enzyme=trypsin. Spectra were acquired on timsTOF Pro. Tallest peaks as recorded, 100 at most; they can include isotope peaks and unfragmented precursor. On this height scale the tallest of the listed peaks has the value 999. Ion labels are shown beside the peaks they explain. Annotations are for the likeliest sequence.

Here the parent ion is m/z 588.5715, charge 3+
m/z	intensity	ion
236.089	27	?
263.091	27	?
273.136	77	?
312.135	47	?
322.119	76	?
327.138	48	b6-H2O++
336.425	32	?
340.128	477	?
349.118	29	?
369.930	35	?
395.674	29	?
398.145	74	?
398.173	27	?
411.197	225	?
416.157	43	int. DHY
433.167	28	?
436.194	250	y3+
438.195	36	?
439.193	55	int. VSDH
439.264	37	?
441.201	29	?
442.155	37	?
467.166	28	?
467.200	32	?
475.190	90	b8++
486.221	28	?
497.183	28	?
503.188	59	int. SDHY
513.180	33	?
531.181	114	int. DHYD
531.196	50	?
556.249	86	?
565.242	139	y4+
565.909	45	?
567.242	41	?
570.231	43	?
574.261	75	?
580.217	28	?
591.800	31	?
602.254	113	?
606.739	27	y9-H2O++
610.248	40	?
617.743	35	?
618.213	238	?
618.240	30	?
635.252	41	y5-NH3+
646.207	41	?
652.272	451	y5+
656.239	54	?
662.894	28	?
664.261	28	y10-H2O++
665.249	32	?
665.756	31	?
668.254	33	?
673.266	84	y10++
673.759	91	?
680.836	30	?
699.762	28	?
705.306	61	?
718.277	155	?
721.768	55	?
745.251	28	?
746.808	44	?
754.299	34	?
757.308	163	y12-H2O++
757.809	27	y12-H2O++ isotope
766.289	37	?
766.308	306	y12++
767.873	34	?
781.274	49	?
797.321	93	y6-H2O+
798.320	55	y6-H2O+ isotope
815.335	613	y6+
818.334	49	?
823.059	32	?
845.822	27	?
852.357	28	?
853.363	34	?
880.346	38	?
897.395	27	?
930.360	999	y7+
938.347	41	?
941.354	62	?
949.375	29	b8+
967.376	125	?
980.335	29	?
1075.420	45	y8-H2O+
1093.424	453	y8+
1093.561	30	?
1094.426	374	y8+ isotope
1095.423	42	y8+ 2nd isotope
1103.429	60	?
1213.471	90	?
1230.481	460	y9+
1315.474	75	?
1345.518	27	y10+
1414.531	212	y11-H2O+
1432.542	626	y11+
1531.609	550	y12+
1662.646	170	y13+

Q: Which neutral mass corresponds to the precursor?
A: 1762.693 Da, which is the difference m/z − 1.00728 multiplied by 3.

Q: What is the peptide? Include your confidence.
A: TMVSDHYDYSEC(cam)TR
Conf.: 0.99

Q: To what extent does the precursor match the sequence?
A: m/z (calc) = 588.5715; error = 0.0 ppm.

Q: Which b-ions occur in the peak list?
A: b8.

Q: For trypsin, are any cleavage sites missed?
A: None present.

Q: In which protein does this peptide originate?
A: Complement component C7 (c7a, A0A8C9X028, Sander lucioperca), residues 320 to 333.